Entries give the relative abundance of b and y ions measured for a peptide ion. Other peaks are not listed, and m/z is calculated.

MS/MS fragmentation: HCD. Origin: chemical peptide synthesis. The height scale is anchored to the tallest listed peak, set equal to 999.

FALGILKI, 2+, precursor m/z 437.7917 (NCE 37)
132.102	70	y1
219.113	759	b2
260.197	999	y2
332.197	40	b3
373.281	310	y3
389.218	90	b4
486.365	40	y4
502.302	20	b5
543.386	320	y5
656.471	110	y6
727.508	90	y7

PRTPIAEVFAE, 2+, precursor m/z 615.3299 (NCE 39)
148.060	300	y1
219.098	240	y2
254.161	70	b2
283.176	20	b5^2+
318.695	50	b6^2+
355.209	40	b3
366.166	20	y3
383.216	140	b7^2+
432.751	10	b8^2+
565.346	110	b5
636.383	170	b6
765.425	999	b7
864.494	330	b8
1011.562	60	b9

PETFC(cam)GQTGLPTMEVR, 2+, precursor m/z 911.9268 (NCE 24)
175.119	50	y1
227.103	80	b2
274.187	100	y2
328.150	150	b3
403.230	40	y3
475.219	80	b4
635.249	70	b5
732.371	999	y6
798.879	160	y14^2+
820.329	120	b7
845.455	80	y7
902.476	330	y8
921.377	100	b8
978.399	90	b9
1003.524	290	y9
1091.483	340	b10
1131.583	90	y10
1188.604	210	y11
1348.635	160	y12
1495.703	50	y13

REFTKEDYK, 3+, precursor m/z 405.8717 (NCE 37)
147.113	879	y1
286.151	869	b2
310.176	999	y2
331.685	20	b5^2+
396.206	180	b6^2+
425.203	150	y3
433.219	519	b3
453.719	190	b7^2+
534.267	579	b4
554.246	200	y4
662.362	220	b5
682.341	80	y5
783.388	10	y6
791.405	80	b6
906.432	70	b7

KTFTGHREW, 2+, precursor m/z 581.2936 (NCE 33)
230.150	100	b2
393.188	100	y6^2+
466.722	160	y7^2+
479.249	80	b8^2+
490.241	100	y3
517.246	160	y8^2+
627.300	150	y4
672.346	60	b6
684.321	420	y5
785.369	689	y6
932.437	999	y7
1033.485	979	y8

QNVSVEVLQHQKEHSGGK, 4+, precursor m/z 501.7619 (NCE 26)
147.113	70	y1
243.109	93	b2
336.505	23	y9^3+
342.177	46	b3
348.188	46	y4
416.886	116	y11^3+
449.909	139	y12^3+
485.247	46	y5
492.923	349	y13^3+
504.254	186	y9^2+
525.946	465	y14^3+
554.957	999	y15^3+
568.284	186	y10^2+
587.980	256	y16^3+
619.978	46	b17^3+
624.826	441	y11^2+
657.320	46	b6
674.360	418	y12^2+
738.881	743	y13^2+
742.384	46	y7
788.416	70	y14^2+
831.932	232	y15^2+

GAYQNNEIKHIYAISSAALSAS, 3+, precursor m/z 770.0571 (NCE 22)
177.087	79	y2
264.119	95	y3
377.203	32	y4
634.823	32	b11^2+
751.873	16	b13^2+
808.415	79	b14^2+
851.931	32	b15^2+
895.447	95	b16^2+
930.966	333	b17^2+
966.484	999	b18^2+
1009.021	16	y19^2+
1023.026	301	b19^2+
1066.542	143	b20^2+

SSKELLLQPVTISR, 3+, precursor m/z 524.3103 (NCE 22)
175.071	10	b2
262.151	20	y2
329.692	20	b6^2+
336.706	440	y6^2+
375.235	20	y3
386.234	120	b7^2+
400.735	30	y7^2+
450.263	220	b8^2+
476.283	170	y4
498.790	20	b9^2+
545.293	50	b5
575.351	50	y5
658.377	310	b6
672.404	999	y6
771.461	210	b7
800.462	40	y7
899.520	150	b8

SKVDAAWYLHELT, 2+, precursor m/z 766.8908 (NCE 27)
120.066	40	y1
216.134	589	b2
233.150	40	y2
315.203	300	b3
362.192	50	y3
430.230	180	b4
481.243	30	y7^2+
499.251	340	y4
501.267	130	b5
572.304	240	b6
586.298	280	b10^2+
612.335	120	y5
650.820	999	b11^2+
707.362	669	b12^2+
723.375	30	y12^2+
758.383	260	b7
775.398	160	y6
921.446	90	b8
961.478	170	y7
1032.515	130	y8
1034.531	150	b9
1103.552	110	y9
1171.589	80	b10
1218.579	240	y10
1300.632	50	b11
1317.647	240	y11